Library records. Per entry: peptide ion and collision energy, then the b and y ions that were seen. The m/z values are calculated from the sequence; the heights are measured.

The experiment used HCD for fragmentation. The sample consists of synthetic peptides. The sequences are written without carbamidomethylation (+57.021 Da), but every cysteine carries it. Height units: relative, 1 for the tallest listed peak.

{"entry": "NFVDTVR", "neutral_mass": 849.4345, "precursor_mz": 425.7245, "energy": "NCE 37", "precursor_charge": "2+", "mzs": [175.119, 262.119, 274.187, 361.187, 375.235, 490.262, 589.330, 736.399], "intensities": [0.570, 0.087, 0.110, 0.033, 0.851, 1.000, 0.771, 0.060], "assignment": ["y1", "b2", "y2", "b3", "y3", "y4", "y5", "y6"]}

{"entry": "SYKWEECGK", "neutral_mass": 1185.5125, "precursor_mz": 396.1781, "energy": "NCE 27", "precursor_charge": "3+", "mzs": [147.113, 182.586, 204.134, 251.103, 283.142, 364.165, 379.198, 412.185, 468.716, 493.208, 550.247, 565.277, 622.250, 694.320, 808.329, 823.362, 936.424], "intensities": [0.149, 0.007, 0.224, 0.090, 0.078, 0.426, 0.012, 0.011, 1.000, 0.338, 0.350, 0.090, 0.386, 0.055, 0.978, 0.010, 0.015], "assignment": ["y1", "y3++", "y2", "b2", "b4++", "y3", "b3", "b6++", "y7++", "y4", "y8++", "b4", "y5", "b5", "y6", "b6", "y7"]}

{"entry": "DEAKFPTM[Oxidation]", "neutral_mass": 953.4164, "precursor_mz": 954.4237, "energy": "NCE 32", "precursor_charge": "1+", "mzs": [166.053, 245.077, 267.101, 316.114, 364.154, 444.209, 511.222, 591.277, 639.317, 688.330, 710.354], "intensities": [0.138, 0.290, 0.170, 0.228, 0.838, 0.273, 0.495, 1.000, 0.086, 0.061, 0.051], "assignment": ["y1", "b2", "y2", "b3", "y3", "b4", "y4", "b5", "y5", "b6", "y6"]}

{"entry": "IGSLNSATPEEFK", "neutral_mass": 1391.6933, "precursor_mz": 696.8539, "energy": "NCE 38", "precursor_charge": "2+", "mzs": [147.113, 171.113, 258.145, 294.181, 423.224, 552.266, 649.319, 750.367, 821.404, 908.436, 1022.479], "intensities": [0.692, 0.408, 0.592, 0.283, 0.178, 0.105, 1.000, 0.336, 0.089, 0.235, 0.167], "assignment": ["y1", "b2", "b3", "y2", "y3", "y4", "y5", "y6", "y7", "y8", "y9"]}